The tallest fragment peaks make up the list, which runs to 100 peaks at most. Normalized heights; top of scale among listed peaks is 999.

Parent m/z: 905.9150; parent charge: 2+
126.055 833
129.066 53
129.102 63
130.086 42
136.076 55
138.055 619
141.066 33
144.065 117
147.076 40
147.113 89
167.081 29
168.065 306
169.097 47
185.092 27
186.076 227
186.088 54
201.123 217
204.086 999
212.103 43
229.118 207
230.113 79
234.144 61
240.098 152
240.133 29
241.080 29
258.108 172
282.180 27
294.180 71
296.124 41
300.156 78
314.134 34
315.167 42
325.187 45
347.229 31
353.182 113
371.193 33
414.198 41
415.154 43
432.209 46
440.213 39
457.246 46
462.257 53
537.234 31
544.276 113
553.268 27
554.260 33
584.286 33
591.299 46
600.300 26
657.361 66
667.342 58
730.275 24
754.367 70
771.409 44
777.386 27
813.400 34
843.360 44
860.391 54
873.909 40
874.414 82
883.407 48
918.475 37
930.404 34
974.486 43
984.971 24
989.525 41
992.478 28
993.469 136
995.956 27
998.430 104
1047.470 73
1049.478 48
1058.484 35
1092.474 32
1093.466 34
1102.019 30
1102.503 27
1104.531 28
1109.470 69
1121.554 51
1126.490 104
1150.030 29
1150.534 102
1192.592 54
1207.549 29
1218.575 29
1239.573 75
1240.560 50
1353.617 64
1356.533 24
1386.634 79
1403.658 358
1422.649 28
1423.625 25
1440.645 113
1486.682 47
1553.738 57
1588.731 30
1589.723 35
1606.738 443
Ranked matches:
  EQLSNLQDEYEDLSK (highly likely)
Calculated monoisotopic mass: 1809.8269 Da
Precursor mass error: -6.3 ppm
Backbone bonds with an ion: 13 of 14
Organism: Giardia intestinalis
What each peak is:
m/z 147.113: y1
m/z 234.144: y2
m/z 347.229: y3
m/z 462.257: y4
m/z 591.299: y5
m/z 754.367: y6
m/z 883.407: y7
m/z 998.430: y8
m/z 1126.490: y9
m/z 1239.573: y10
m/z 1353.617: y11
m/z 1440.645: y12
m/z 1553.738: y13
m/z 258.108: b2
m/z 371.193: b3
m/z 129.102: y1-H2O
m/z 130.086: y1-NH3
m/z 1109.470: y9-NH3
m/z 1422.649: y12-H2O
m/z 1423.625: y12-NH3
m/z 240.098: b2-H2O
m/z 241.080: b2-NH3
m/z 353.182: b3-H2O
m/z 440.213: b4-H2O
m/z 554.260: b5-H2O
m/z 667.342: b6-H2O
m/z 230.113: a2
m/z 315.167: internal-LSN
m/z 136.076: immonium Y

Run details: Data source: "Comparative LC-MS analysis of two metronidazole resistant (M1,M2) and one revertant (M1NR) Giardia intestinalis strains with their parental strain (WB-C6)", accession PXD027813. organism=Giardia lamblia ATCC 50803. Sample conditions: material: trophozoite cells; medium: TYI-S-33; strain: WB-C6; genotype: parental, metronidazole sensitive. The enzyme used for digestion was trypsin. The instrument was Q Exactive Plus, and the fragmentation method was HCD.